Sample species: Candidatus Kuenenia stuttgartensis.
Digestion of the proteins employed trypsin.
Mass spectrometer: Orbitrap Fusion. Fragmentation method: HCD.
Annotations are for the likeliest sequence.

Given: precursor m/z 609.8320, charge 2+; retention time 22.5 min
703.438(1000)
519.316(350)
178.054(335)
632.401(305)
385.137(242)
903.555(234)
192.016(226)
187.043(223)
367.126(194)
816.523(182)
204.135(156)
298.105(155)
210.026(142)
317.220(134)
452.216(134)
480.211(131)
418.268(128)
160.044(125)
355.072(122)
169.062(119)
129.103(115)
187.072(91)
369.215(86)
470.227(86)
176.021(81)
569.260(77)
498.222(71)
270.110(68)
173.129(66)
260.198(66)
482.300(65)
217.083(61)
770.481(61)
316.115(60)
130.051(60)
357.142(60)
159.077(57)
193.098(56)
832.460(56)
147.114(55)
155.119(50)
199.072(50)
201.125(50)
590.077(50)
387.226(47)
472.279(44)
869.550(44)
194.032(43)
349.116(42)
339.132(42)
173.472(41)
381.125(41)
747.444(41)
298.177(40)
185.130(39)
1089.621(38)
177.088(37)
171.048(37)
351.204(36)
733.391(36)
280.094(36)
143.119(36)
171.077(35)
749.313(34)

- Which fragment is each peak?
  147.114 y1 +K | 204.135 y2 +G | 317.220 y3 +L | 418.268 y4 +T | 519.316 y5 +T | 632.401 y6 +I | 703.438 y7 +A | 816.523 y8 +I | 903.555 y9 +S | 1089.621 y11 +GE | 187.072 b2 +EG | 316.115 b3 +E | 129.103 y1-H2O | 169.062 b2-H2O | 298.105 b3-H2O | 385.137 b4-H2O | 498.222 b5-H2O | 569.260 b6-H2O | 159.077 a2 | 173.129 SI-CO internal | 185.130 IA internal | 199.072 ES-H2O internal | 201.125 SI internal | 217.083 ES internal | 387.226 AITT internal

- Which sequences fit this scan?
    EGESIAITTLGK 0.99

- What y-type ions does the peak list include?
  y1, y2, y3, y4, y5, y6, y7, y8, y9 and y11.

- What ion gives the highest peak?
  The ion y7 gives the peak at m/z 703.438; it corresponds to the last 7 residues (AITTLGK), charge 1+.